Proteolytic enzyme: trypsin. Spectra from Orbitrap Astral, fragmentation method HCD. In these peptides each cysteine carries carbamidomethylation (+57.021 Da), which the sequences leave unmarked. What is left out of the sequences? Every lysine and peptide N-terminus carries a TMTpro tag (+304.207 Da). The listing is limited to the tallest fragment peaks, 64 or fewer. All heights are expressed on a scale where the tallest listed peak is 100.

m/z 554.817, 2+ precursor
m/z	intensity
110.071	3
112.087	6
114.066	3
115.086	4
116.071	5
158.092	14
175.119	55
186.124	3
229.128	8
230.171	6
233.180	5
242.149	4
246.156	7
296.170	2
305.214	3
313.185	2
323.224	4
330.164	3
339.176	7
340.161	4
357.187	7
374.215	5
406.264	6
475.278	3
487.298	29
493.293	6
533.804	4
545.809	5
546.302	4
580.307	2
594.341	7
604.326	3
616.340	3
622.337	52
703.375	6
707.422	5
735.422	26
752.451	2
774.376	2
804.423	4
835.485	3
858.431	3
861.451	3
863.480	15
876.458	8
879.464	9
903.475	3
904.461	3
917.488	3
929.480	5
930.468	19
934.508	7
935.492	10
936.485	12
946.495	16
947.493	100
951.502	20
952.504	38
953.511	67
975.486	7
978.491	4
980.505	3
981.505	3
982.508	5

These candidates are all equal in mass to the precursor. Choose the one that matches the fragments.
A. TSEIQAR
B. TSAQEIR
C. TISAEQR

Candidate A.

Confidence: confident
Peak annotations: imm(R-NH3) 112.087, y1-NH3 158.092, y1 175.119, y2-NH3 229.128, y2 246.156, whole tag 305.214, internal IQA 313.185, internal SEI 330.164, y3-NH3 357.187, y3 374.215, b1 406.264, b2-H2O 475.278, y4 487.298, b2 493.293, precursor-H2O++ 545.809, precursor-NH3++ 546.302, a3 594.341, b3-H2O 604.326, y5 616.340, b3 622.337, y6 703.375, a4 707.422, b4 735.422, a5 835.485, b5 863.480, b6-NH3 917.488, b6 934.508